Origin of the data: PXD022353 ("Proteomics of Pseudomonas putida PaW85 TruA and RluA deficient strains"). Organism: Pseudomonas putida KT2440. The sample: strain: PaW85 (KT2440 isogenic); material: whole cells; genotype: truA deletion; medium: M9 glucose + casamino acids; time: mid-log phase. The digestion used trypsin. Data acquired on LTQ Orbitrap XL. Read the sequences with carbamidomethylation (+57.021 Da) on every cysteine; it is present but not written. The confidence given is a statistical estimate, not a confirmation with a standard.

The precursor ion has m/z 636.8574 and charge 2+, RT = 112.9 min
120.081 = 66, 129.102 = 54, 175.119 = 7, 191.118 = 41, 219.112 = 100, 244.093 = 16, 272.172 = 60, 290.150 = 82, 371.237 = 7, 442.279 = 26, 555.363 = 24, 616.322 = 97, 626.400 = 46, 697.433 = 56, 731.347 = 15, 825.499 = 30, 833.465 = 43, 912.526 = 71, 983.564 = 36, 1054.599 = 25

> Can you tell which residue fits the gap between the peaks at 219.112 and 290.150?
The interval measures 71.038 and matches alanine (A), residue mass 71.037.

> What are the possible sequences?
1. FAAASQAALAVPR - 0.99

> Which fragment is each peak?
120.08	immonium F
175.12	y1
191.12	a2
219.11	b2
272.17	y2
290.15	b3
371.24	y3
442.28	y4
555.36	y5
626.40	y6
697.43	y7
825.50	y8
912.53	y9
983.56	y10
1054.60	y11

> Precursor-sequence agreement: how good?
Theory gives m/z 636.8566; the error is then +1.3 ppm.

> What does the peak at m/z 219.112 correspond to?
The m/z 219.112 peak is b2, meaning the first 2 residues (FA), charge 1+.